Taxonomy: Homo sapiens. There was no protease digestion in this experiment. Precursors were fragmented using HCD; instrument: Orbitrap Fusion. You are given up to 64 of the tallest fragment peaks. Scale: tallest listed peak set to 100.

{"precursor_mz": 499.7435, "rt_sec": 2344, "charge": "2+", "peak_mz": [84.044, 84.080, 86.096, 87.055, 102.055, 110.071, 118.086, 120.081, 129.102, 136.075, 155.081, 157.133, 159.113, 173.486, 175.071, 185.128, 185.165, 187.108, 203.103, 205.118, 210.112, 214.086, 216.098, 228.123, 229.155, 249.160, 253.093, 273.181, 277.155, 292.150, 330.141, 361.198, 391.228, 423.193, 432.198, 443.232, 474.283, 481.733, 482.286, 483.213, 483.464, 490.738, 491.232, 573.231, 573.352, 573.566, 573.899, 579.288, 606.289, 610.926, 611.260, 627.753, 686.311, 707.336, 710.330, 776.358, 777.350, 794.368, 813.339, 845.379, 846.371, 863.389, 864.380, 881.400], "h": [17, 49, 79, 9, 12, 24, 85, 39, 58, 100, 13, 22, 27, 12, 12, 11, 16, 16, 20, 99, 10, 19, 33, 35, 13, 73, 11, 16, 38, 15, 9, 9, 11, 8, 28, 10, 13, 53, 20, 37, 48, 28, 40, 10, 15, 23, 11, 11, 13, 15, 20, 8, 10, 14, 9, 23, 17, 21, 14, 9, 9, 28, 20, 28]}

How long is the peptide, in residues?
The peptide has 9 residues.

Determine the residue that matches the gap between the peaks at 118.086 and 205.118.
The interval measures 87.032 and matches serine (S), residue mass 87.032.

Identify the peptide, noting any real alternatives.
YLSQNTSSV
Match probability: 0.99

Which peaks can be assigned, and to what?
Q-NH3 immonium (84.044); L/I immonium (86.096); N immonium (87.055); y1 (118.086); Y immonium (136.075); internal SS (175.071); y2-H2O (187.108); y2 (205.118); internal SQ (216.098); a2 (249.160); b2 (277.155); y3 (292.150); internal SQN (330.141); precursor-H2O(2+) (490.738); precursor-NH3(2+) (491.232); b5 (606.289); b6 (707.336); b7-H2O (776.358); b7 (794.368); b8-H2O (863.389); b8-NH3 (864.380); b8 (881.400)